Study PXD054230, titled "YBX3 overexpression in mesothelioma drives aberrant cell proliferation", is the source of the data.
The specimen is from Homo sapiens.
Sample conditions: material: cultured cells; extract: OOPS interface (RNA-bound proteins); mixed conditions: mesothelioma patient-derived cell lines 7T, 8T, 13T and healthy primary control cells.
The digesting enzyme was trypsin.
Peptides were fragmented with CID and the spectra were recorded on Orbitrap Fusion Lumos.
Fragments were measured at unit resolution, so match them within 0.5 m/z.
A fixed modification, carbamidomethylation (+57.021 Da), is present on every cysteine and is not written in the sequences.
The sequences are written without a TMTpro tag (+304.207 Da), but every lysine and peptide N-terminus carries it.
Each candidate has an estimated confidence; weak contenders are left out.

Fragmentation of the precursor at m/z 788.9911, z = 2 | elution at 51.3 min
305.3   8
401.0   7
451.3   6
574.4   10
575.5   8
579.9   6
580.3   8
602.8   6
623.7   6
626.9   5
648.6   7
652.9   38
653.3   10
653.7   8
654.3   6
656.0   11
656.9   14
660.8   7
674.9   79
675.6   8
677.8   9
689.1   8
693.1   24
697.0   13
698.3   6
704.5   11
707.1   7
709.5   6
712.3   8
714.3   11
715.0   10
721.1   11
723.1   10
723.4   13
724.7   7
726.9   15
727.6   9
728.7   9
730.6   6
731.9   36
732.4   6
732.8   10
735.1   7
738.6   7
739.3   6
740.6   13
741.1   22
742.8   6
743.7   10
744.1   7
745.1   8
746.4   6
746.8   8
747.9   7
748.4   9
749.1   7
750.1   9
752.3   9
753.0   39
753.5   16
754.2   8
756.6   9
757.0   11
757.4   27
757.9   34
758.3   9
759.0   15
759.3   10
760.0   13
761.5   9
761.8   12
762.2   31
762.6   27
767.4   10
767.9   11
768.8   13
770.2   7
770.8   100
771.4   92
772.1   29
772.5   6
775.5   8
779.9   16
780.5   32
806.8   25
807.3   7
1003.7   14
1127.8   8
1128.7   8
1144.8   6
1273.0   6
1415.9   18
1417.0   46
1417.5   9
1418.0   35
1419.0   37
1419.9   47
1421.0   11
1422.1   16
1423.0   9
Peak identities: 451.3 = y1 +K, 807.3 = y4 +NQN, 1003.7 = y6 +PV, 580.3 = y7^2 +R, 574.4 = b2 +LR, 653.3 = b3-18, 753.5 = b4-17, 779.9 = prec-18^2
Putative peptide: LRPVNQNK (0.90)
Modified residues: only the fixed ones; Precursor error: -1.9 ppm; Bonds covered: 4 of 7; Taxon: Homo sapiens